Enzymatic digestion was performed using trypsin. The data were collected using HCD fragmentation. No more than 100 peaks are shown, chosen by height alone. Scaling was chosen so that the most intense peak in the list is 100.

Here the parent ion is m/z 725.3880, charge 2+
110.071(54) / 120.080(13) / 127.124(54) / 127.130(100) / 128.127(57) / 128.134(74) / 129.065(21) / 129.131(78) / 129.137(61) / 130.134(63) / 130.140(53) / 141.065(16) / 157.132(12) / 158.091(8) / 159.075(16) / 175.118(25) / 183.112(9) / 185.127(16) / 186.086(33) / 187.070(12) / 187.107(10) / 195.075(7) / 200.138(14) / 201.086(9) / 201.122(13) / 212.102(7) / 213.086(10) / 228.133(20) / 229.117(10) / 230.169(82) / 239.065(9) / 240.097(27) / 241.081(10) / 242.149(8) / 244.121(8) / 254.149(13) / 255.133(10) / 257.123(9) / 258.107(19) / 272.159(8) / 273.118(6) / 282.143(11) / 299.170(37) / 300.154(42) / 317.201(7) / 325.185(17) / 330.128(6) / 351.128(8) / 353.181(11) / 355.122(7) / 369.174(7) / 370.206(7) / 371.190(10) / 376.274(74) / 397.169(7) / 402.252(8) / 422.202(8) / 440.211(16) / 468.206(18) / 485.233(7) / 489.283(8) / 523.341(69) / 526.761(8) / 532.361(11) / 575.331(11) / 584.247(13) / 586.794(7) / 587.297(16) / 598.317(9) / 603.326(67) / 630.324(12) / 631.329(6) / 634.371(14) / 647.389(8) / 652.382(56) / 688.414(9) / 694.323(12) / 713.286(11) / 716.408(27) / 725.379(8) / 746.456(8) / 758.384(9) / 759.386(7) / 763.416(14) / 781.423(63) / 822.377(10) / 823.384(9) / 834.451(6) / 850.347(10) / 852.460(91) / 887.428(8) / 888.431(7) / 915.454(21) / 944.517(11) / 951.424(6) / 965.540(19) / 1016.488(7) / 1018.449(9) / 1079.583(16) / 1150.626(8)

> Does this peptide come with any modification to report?
Yes. Reportable: a TMT 6/10/11-plex tag on K11.

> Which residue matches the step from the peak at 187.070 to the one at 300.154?
The two peaks differ by 113.084; this matches leucine or isoleucine (L/I), residue mass 113.084.

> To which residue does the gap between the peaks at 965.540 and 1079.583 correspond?
With a residue mass of 114.043, asparagine (N) matches the gap of 114.043.

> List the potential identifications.
* ADIANLAEEFK(tmt)	0.99

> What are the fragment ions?
ion	m/z
imm F	120.080
reporter	127.124
reporter	127.130
reporter	128.127
reporter	128.134
reporter	129.131
reporter	129.137
reporter	130.134
reporter	130.140
a2	159.075
b2	187.070
intact tag	230.169
a3	272.159
b3-H2O	282.143
IAN internal	299.170
b3	300.154
AEE internal	330.128
b4-H2O	353.181
ANLA internal	370.206
b4	371.190
y1	376.274
b5-NH3	468.206
b5	485.233
y2	523.341
b6	598.317
y3-H2O	634.371
y3	652.382
y4-H2O	763.416
y4	781.423
y5-H2O	834.451
y5	852.460
y6	965.540
y7	1079.583
y8	1150.626

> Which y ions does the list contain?
y1, y2, y3, y4, y5, y6, y7 and y8.

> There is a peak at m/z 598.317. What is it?
That peak, m/z 598.317, is b6: the first 6 residues (ADIANL), charge 1+.

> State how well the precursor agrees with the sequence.
We calculate m/z 725.3930, so the error is -6.9 ppm.

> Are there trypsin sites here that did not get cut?
There are none.